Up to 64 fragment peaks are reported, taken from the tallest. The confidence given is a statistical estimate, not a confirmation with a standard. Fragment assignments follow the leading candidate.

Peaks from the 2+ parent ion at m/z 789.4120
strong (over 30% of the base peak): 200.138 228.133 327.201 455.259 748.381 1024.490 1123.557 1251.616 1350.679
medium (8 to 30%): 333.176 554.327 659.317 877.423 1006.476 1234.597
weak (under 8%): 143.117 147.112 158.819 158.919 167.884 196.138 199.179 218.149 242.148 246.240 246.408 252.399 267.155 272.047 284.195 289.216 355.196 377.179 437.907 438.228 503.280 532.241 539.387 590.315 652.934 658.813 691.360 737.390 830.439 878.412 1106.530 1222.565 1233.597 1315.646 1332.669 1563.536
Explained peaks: y1 = 147.112; y2 = 218.149; y3 = 333.176; y5 = 503.280; y6 = 590.315; y7 = 691.360; y8 = 748.381; y9 = 877.423; y10 = 1024.490; y11 = 1123.557; y12 = 1251.616; y13 = 1350.679; b2 = 228.133; b3 = 327.201; b4 = 455.259; b5 = 554.327; b7 = 830.439; y10-H2O = 1006.476; y11-NH3 = 1106.530; y12-H2O = 1233.597; y12-NH3 = 1234.597; y13-H2O = 1332.669; a2 = 200.138
Suggested sequence: [Carbamidomethyl]-AVVQVFEGTSGIDAK (more likely than not, 70%); else none of these (less likely, 30%)

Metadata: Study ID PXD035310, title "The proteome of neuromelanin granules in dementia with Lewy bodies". Organism: Homo sapiens. The digesting enzyme was trypsin. The measurements used Orbitrap Fusion Lumos as the mass spectrometer and HCD for fragmentation.